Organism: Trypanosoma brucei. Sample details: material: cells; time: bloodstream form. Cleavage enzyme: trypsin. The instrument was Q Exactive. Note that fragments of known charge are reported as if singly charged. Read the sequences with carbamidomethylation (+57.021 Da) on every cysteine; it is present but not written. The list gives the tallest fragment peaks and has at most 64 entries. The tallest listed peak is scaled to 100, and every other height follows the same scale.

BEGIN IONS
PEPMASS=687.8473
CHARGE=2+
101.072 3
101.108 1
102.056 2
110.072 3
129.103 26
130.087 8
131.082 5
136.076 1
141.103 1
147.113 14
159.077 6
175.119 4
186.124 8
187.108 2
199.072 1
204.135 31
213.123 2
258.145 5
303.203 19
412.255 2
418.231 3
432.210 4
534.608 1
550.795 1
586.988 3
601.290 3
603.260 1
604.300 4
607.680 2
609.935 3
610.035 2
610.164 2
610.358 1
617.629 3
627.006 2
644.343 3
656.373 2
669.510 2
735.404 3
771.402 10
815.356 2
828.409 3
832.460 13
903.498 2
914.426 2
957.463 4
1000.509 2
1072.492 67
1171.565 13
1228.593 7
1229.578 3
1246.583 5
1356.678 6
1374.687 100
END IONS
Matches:
1. SAVIREDGEDVGK	0.99
Molecular formula: C56H95N17O23
Explained intensity: 79%
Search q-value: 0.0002
Observed mass: 1373.680 Da
Fragment matches:
- imm(K), 101.108
- imm(E), 102.056
- y1-H2O, 129.103
- y1-NH3, 130.087
- a2, 131.082
- y1, 147.113
- b2, 159.077
- y2-H2O, 186.124
- y2-NH3, 187.108
- y2, 204.135
- b3, 258.145
- y3, 303.203
- y4, 418.231
- y6, 604.300
- b6, 656.373
- b7, 771.402
- b9, 957.463
- b10, 1072.492
- b11, 1171.565
- b12, 1228.593
- parent, 1374.687